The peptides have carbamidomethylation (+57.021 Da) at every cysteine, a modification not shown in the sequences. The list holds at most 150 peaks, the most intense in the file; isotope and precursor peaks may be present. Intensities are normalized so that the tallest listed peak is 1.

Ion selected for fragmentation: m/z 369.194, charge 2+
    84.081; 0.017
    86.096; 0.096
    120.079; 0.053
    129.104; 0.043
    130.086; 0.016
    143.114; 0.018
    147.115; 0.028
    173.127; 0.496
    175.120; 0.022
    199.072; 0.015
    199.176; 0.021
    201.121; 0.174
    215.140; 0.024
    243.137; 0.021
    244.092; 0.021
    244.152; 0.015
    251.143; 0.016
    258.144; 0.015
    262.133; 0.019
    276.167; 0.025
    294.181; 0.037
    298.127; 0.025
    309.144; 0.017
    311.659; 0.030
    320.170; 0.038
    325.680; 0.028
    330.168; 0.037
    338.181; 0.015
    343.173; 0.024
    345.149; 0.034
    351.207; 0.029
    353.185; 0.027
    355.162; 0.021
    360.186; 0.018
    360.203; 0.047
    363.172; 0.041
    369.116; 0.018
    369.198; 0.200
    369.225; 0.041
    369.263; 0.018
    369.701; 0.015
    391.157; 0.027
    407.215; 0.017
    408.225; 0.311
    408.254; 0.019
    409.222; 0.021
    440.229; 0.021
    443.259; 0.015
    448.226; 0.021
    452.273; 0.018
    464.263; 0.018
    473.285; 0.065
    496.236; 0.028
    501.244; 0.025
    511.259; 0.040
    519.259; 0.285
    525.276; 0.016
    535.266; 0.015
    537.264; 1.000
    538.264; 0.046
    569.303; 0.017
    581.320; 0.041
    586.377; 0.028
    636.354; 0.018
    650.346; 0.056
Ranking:
- SLEGGFK, probability 99%
Chemical formula: C33H52N8O11 | Monoisotopic mass: 736.3756 Da | Intensity explained: 73% | Backbone bonds with an ion: 6 of 6 | Observed mass: 736.373 Da
Peak labels:
  537.264 y5
  173.127 a2
  408.225 y4
  519.259 y5-H2O
  369.198 prec(2+)
  201.121 b2
  86.096 imm(L/I)
  650.346 y6
  120.079 imm(F)
  538.264 y5 13C
  129.104 y1-H2O
  330.168 b3
  294.181 y2
  351.207 y3
  147.115 y1
  325.680 y6(2+)
  244.092 int EGG
  360.186 prec-H2O(2+)
  84.081 imm(K-NH3)
  130.086 y1-NH3
  369.701 prec(2+) 13C

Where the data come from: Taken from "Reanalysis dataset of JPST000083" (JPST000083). This sample is of Homo sapiens origin. Conditions of this sample: strain: 414C2 induced pluripotent stem cell line; material: cells. The proteins had been digested by trypsin. Note that the instrument was TripleTOF 5600.